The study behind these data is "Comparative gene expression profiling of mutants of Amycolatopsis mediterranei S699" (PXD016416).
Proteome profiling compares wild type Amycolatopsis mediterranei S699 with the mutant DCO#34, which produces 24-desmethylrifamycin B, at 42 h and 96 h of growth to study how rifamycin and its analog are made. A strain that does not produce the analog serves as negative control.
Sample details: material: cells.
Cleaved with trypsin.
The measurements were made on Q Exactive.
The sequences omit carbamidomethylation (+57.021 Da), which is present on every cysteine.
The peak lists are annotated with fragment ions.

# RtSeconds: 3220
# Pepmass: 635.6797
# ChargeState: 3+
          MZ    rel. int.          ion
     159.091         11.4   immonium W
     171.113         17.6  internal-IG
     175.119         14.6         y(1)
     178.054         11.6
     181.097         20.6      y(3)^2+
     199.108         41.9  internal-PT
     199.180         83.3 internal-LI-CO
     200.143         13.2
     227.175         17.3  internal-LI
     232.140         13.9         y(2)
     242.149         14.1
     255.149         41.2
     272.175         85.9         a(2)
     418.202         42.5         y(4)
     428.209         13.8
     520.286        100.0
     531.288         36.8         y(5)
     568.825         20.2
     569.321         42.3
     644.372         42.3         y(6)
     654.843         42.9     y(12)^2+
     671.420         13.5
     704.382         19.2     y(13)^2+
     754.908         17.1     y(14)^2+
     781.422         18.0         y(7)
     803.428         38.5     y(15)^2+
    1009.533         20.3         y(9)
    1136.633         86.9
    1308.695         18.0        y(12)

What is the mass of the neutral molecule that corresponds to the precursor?
1904.017 Da, from (m/z − 1.00728) × 3.

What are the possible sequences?
WLPTVGELDLHLIGEGR [99%]

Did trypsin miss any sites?
None.

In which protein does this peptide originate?
1,4-alpha-glucan branching enzyme GlgB (glgB, A0A9R0NV11), residues 103 to 119.

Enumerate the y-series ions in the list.
y1, y2, y3, y4, y5, y6, y7, y9, y12, y13, y14 and y15.

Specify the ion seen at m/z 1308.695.
The m/z 1308.695 peak is y(12), meaning the last 12 residues (GELDLHLIGEGR), charge 1+.